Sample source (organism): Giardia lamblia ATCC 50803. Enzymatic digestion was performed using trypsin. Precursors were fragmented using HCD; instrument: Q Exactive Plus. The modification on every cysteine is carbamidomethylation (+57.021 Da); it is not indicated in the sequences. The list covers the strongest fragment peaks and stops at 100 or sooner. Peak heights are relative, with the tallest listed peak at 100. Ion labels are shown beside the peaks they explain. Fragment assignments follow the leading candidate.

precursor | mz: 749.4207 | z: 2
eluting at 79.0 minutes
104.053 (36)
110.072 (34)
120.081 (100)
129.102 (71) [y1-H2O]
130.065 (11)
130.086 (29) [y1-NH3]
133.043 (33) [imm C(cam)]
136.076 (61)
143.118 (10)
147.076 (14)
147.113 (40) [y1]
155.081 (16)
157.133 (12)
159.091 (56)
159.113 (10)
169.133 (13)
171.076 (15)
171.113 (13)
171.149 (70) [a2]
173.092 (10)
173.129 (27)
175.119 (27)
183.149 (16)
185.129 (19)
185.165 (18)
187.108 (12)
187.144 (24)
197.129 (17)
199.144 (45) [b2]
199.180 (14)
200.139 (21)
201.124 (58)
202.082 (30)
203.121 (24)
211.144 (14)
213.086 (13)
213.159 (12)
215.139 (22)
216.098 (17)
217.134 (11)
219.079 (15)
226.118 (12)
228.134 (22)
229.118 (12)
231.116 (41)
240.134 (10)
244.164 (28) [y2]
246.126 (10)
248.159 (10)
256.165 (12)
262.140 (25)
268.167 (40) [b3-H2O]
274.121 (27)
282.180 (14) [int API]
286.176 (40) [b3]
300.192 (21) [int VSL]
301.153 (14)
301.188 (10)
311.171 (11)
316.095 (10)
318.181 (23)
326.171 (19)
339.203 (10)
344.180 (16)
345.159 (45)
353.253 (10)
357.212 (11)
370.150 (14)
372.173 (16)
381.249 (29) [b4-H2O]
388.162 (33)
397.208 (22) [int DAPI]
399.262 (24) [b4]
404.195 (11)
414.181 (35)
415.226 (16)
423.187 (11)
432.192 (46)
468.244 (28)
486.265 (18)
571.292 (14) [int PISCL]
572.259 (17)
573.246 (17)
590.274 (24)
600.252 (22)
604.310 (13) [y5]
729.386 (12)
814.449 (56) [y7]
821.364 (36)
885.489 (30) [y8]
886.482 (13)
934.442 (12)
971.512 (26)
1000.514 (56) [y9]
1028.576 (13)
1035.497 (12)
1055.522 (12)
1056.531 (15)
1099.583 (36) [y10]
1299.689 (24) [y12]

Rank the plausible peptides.
VVSLVDAPISCLPK 99%

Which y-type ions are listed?
y1, y2, y5, y7, y8, y9, y10 and y12.

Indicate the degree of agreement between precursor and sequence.
Calculated m/z: 749.4209; error: -0.3 ppm.

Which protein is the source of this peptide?
Uncharacterized protein (GL50803_002107, A8BH97, Giardia intestinalis), residues 103 to 116.